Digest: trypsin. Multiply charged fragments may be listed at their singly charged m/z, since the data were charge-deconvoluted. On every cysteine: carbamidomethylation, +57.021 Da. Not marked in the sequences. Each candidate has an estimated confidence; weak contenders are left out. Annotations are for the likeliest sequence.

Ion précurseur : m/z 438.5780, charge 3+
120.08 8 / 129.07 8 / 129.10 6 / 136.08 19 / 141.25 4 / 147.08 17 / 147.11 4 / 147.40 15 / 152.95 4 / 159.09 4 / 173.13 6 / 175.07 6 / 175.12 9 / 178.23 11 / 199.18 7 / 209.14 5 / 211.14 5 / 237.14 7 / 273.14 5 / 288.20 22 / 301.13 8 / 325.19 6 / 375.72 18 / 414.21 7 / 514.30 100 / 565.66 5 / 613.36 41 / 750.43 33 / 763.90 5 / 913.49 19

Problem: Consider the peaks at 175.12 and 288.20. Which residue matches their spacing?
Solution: Gap 113.08: leucine or isoleucine (L/I), residue mass 113.08.

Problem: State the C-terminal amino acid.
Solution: Arginine, i.e. R.

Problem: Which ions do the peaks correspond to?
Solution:
y1+ +R 175.12
y2+ +L 288.20
y4+ +PE 514.30
y5+ +V 613.36
y6+ +H 750.43
y6++ 375.72
y7+ +Y 913.49
b2+ +SS 175.07
a2+ 147.08
internal HV-CO 209.14
internal HV 237.14
internal YH-CO 273.14
internal YH 301.13
internal LYH 414.21
immonium Y 136.08

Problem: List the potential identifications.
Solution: SSLLYHVPELR (almost certain)

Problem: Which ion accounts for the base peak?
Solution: What appears at m/z 514.30 is y4+, namely the last 4 residues (PELR), charge 1+.

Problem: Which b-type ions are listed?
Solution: b2.

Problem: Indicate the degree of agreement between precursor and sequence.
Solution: Referenced to the computed m/z of 438.5786, the error is -1.3 ppm.